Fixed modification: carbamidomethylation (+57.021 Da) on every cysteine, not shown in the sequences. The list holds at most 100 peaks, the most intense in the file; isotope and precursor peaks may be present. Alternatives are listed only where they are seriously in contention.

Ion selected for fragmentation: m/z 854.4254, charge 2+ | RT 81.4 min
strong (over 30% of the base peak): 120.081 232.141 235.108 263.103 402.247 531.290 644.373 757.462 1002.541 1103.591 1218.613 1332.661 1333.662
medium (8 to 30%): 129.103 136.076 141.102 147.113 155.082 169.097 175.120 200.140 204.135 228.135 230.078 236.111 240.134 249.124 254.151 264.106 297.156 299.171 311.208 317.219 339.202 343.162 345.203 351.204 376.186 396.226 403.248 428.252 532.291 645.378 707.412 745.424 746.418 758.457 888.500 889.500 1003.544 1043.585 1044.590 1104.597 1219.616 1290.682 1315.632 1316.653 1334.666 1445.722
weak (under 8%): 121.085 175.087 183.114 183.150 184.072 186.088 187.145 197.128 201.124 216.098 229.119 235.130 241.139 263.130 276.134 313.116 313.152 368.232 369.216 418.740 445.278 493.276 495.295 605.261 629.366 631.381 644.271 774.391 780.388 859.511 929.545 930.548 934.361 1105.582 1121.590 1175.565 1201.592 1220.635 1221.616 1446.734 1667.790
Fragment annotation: 120.081 -> F immonium, 121.085 -> F immonium M+1, 175.120 -> y1, 200.140 -> int LN-CO, 216.098 -> int TN, 228.135 -> int LN, 230.078 -> int ND, 232.141 -> y2, 235.108 -> a2, 236.111 -> a2 M+1, 263.103 -> b2, 264.106 -> b2 M+1, 343.162 -> int LND, 376.186 -> b3, 402.247 -> y4, 403.248 -> y4 M+1, 531.290 -> y5, 532.291 -> y5 M+1, 605.261 -> b5, 644.373 -> y6, 645.378 -> y6 M+1, 757.462 -> y7, 888.500 -> y8, 889.500 -> y8 M+1, 934.361 -> b8-NH3, 1002.541 -> y9, 1003.544 -> y9 M+1, 1103.591 -> y10, 1104.597 -> y10 M+1, 1201.592 -> y11-NH3, 1218.613 -> y11, 1219.616 -> y11 M+1, 1315.632 -> y12-NH3, 1332.661 -> y12, 1333.662 -> y12 M+1, 1334.666 -> y12 M+2
Likeliest peptide: DFLNDTNMLLEGIGR
Estimated probability: 0.99
Mods: none
Theoretical neutral mass: 1706.8298 Da
Precursor mass error: +3.8 ppm
Explained intensity: 63%
Residues whose order the peaks leave open: D1-F2, G12-I13

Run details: The protease here was trypsin. Which fragmentation method? HCD.